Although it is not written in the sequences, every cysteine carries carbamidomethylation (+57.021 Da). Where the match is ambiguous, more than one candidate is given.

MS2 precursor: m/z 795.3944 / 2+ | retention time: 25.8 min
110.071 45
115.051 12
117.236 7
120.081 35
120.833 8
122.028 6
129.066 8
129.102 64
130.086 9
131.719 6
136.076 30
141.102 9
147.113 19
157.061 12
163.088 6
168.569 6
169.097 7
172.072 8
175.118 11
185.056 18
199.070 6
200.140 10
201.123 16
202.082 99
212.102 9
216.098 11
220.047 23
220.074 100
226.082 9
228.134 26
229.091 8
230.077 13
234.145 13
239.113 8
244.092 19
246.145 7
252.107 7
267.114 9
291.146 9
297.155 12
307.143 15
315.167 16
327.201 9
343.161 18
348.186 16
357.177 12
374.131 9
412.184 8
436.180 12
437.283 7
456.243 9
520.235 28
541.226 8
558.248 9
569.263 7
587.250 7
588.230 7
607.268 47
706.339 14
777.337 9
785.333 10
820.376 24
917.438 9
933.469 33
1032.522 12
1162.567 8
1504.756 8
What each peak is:
147.113 → y1 +K
234.145 → y2 +S
348.186 → y3 +N
520.235 → y5 +GD
607.268 → y6 +S
706.339 → y7 +V
820.376 → y8 +N
933.469 → y9 +L
1032.522 → y10 +V
202.082 → b2 +SN
315.167 → b3 +L
558.248 → b5 +NE
129.102 → y1-H2O
130.086 → y1-NH3
185.056 → b2-NH3
297.155 → b3-H2O
412.184 → b4-NH3
541.226 → b5-NH3
327.201 → int(VLN)
343.161 → int(NEV)
357.177 → int(LNE)
374.131 → int(SGDN)
456.243 → int(LNEV)
Sequence: SNLNEVLNVSGDNSK (secure, 99%)
Mods: none
Calculated mass: 1588.7693 Da
Mass error: +3.1 ppm
Explained intensity: 46%
Bonds covered: 11 of 14
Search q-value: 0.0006
Protein match: Inner membrane complex protein 1f, putative (PF3D7_1351700, A0A5K1K988)
Location: 176-190
Protein's organism: Plasmodium falciparum
Neutral mass: 1588.774 Da
Residues whose order the peaks leave open: S1-N2, N4-E5, G11-D12

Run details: Source organism: Plasmodium falciparum 3D7. Experimental condition: genotype: episomal PfRbx1-myc expression; treatment: Myc-Trap immunoprecipitation; extract: anti-Myc immunoprecipitate eluate. Digestion of the proteins employed trypsin. Instrument: Q Exactive HF; fragmentation: HCD.